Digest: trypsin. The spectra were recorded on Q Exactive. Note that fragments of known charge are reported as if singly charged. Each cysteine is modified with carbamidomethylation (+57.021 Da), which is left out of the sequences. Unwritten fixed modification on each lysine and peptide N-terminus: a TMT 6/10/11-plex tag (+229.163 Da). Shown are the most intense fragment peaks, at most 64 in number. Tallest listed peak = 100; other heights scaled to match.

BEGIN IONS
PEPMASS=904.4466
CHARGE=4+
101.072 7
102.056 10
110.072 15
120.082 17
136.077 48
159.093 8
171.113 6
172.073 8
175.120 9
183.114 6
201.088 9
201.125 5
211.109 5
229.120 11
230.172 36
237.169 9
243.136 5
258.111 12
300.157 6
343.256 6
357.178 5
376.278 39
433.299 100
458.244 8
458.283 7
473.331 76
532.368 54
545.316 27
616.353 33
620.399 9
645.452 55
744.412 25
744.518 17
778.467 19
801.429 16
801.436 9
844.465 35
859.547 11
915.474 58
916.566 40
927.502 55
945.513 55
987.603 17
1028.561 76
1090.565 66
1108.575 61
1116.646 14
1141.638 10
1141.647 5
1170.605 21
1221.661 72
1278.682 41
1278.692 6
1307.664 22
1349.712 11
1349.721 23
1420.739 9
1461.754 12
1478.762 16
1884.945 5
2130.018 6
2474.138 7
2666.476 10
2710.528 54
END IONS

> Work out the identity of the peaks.
376.278 y_1 +K, 473.331 y_2 +P, 237.169 y_2^2, 620.399 y_3 +F, 778.467 y_5 +GT, 1170.605 y_9, 1307.664 y_10 +H, 1420.739 y_11 +L, 1884.945 y_15, 2474.138 y_20, 343.256 b_1 +L, 545.316 b_3 +SD, 616.353 b_4 +A, 744.412 b_5 +Q, 801.429 b_6 +G, 915.474 b_7 +N, 1028.561 b_8 +L, 1141.638 b_9 +I, 101.072 immonium Q, 102.056 immonium E, 110.072 immonium H, 120.082 immonium F, 136.077 immonium Y, 230.172 cleaved tag

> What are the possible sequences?
LSDAQGNLIEESDEAMVYLHGGYDGTFPK (confidence 99%)

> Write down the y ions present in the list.
y1, y2, y3, y5, y9, y10, y11, y15 and y20.

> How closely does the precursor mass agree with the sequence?
The calculated m/z comes out at 904.4486, for an error of -2.2 ppm.

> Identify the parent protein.
peptidylprolyl isomerase (slpA, Q0KCC2), residues 24 to 52 (not unique: other genes encoding it, 1).